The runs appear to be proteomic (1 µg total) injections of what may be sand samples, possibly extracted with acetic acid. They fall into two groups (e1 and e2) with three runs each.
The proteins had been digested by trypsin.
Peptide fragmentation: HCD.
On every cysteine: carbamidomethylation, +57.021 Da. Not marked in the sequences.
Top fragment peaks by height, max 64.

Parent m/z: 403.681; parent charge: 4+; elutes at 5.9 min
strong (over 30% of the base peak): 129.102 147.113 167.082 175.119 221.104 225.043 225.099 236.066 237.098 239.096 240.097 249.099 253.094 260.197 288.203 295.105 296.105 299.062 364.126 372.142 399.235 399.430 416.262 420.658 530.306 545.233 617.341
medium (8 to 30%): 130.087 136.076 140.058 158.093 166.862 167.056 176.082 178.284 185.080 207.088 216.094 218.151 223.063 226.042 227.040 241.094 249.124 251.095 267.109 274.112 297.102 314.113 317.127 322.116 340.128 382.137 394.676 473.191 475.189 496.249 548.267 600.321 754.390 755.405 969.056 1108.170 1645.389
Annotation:
158.09 → y1-17
175.12 → y1
249.10 → b2-18
251.10 → b4-18(2+)
267.11 → b2
288.20 → y2
322.12 → int DHS-18
340.13 → int DHS
364.13 → b3-18
372.14 → b6(2+)
382.14 → b3
399.24 → y3-17
399.43 → precursor-17(4+)
416.26 → y3
420.66 → b7-18(2+)
530.31 → y4
617.34 → y5
754.39 → y6
Rank 1: EHDHSHDHSNQLR (0.99)
Modified residues: none; Chemical formula: C64H94N26O24; Monoisotopic mass: 1610.6934 Da; Bonds covered: 9 of 12; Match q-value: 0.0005; Precursor neutral mass: 1610.695 Da; Order taken from the database: E1-H2, H4-H6